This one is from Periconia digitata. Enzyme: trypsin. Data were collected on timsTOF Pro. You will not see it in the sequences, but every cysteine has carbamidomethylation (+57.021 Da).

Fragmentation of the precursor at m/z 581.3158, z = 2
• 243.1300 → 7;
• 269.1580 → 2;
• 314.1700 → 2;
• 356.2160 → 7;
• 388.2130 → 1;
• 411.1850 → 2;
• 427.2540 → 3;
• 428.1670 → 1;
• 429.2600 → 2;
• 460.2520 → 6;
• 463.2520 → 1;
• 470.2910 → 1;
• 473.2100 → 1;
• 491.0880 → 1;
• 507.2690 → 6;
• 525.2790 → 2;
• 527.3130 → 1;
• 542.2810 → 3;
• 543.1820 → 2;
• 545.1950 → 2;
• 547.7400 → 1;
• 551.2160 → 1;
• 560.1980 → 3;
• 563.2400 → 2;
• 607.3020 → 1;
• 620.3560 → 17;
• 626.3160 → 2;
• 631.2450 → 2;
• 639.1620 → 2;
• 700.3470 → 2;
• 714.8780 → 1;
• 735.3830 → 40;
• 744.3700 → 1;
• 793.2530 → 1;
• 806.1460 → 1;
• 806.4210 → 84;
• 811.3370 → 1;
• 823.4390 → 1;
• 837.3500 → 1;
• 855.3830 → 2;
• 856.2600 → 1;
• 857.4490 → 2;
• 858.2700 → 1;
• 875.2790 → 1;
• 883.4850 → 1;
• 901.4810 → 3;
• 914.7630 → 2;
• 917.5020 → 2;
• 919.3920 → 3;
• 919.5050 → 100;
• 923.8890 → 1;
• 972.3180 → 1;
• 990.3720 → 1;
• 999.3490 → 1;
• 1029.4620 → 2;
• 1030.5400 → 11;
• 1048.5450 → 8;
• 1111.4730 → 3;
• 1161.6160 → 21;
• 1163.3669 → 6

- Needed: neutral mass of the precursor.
  Mass (neutral) 1160.617 Da, computed as (m/z − 1.00728) × 2.

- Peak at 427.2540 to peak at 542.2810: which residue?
  The difference is 115.0270, which corresponds to aspartate (D), residue mass 115.0269.

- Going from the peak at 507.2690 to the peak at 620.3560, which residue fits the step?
  The gap is 113.0870, which matches leucine or isoleucine (L/I), residue mass 113.0841.

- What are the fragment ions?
  y5 = 507.2690 | y6 = 620.3560 | y7 = 735.3830 | y8 = 806.4210 | y9 = 919.5050 | y9^2+ = 460.2520 | y10 = 1048.5450 | b2 = 243.1300 | b3 = 356.2160 | b4 = 427.2540 | b5 = 542.2810 | b8 = 857.4490 | y4-18 = 388.2130 | y9-18 = 901.4810 | y10-18 = 1030.5400 | internal-EIA = 314.1700

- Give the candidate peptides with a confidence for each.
  LEIADITTGTK
Conf.: 0.99
Close rivals: n/a